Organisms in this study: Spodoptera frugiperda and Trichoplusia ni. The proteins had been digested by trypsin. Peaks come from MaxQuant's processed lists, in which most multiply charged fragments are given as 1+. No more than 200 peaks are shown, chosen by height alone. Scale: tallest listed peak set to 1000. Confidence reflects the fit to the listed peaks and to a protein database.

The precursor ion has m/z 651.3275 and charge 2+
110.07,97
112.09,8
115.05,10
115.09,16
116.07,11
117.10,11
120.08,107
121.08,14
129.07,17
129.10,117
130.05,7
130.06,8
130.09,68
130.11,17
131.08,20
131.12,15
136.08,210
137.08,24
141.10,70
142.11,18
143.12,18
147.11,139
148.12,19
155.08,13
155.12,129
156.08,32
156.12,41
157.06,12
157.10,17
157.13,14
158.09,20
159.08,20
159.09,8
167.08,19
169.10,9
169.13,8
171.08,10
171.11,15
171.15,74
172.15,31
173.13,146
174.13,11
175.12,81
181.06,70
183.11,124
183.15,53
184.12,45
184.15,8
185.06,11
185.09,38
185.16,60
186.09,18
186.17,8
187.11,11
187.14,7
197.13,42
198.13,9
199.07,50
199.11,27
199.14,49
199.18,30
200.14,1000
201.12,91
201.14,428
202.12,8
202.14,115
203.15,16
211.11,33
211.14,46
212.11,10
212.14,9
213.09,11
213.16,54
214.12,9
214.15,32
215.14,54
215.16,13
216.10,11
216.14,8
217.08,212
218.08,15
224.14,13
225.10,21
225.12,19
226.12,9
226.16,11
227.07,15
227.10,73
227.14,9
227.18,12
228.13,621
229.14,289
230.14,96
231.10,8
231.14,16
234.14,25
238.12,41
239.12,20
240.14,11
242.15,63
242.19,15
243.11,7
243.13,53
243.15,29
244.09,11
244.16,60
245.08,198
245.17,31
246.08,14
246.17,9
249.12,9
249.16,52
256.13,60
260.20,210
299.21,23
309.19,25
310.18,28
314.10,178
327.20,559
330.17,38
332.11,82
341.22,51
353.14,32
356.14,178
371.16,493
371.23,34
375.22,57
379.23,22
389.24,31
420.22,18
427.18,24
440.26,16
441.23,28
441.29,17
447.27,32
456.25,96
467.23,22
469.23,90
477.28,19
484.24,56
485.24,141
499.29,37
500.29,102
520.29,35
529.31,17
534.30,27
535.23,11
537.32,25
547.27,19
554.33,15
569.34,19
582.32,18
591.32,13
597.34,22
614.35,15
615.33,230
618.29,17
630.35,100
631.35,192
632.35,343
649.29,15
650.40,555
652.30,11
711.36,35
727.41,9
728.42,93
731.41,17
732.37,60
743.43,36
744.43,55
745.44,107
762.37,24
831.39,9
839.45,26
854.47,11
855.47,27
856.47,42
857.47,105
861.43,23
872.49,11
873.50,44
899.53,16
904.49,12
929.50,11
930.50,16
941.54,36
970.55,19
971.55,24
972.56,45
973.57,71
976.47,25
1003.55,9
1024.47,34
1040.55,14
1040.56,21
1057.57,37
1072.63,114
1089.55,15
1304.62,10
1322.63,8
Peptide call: DESLELPEEIK
ID confidence: 0.99
Mass error: +0.5 ppm
Explained intensity: 16%
Order taken from the database: D1-E2, P7-E8
Assigned peaks: 129.10 y1-H2O, 130.09 y1-NH3, 147.11 y1, 148.12 y1 iso1, 217.08 a2, 218.08 a2 iso1, 227.07 b2-H2O, 242.19 y2-H2O, 245.08 b2, 246.08 b2 iso1, 260.20 y2, 314.10 b3-H2O, 332.11 b3, 371.23 y3-H2O, 389.24 y3, 427.18 b4-H2O, 520.29 y9-H2O²⁺, 615.33 y5, 728.42 y6, 839.45 y7-H2O, 857.47 y7, 970.55 y8, 1040.56 y9-NH3, 1057.57 y9